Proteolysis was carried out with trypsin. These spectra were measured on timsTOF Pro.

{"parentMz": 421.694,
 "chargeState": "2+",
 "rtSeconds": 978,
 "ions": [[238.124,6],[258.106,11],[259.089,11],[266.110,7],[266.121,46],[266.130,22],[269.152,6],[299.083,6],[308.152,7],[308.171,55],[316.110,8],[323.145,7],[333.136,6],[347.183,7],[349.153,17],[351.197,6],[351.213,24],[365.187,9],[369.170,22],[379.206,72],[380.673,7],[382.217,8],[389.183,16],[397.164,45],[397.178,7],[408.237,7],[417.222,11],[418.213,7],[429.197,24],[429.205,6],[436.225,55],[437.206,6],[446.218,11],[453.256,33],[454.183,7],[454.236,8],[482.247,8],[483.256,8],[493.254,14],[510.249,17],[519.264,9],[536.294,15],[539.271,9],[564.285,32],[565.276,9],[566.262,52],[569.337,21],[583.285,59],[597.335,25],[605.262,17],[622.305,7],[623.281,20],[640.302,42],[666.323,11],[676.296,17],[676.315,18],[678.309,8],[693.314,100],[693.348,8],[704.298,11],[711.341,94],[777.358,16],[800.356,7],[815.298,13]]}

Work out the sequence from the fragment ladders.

Since the precursor at m/z 421.694 has charge 2+, its neutral mass is 841.373 Da.

The y ladder begins at 19.018 (water plus a proton) and is read from the C-terminus:
y? 333.136: +314.118 = a gap consistent with Q + W
y? 446.218: +113.082 = L/I
y? 583.285: +137.067 = H
y? 640.302: +57.017 = G
y? 711.341: +71.039 = A
From the last y ion to the whole peptide (MH+): 131.04 = M

Reading from the N-terminal end, the b series starts at a proton (1.007):
b? 397.164: +396.157 = a gap of unknown composition
b? 510.249: +113.085 = L/I
How far from the last b ion to MH+ minus water? 314.12 = a gap consistent with Q + W

From these steps alone: MAGHL{314.118}. I and L are not distinguished.

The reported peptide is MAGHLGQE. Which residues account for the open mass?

- GQE: calculated 314.123, observed 314.118
Calculated mass 841.375 Da; observed 841.373 Da.

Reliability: confident
Annotation:
711.341 y7
379.206 int AGHL
583.285 y5
308.171 int GHL
566.262 y5-NH3
397.164 b4
640.302 y6
429.197 y4-NH3
369.170 a4
623.281 y6-NH3
510.249 b5
259.089 y2-NH3
446.218 y4
258.106 y2-H2O
565.276 y5-H2O
316.110 y3-NH3
678.309 b7-NH3
333.136 y3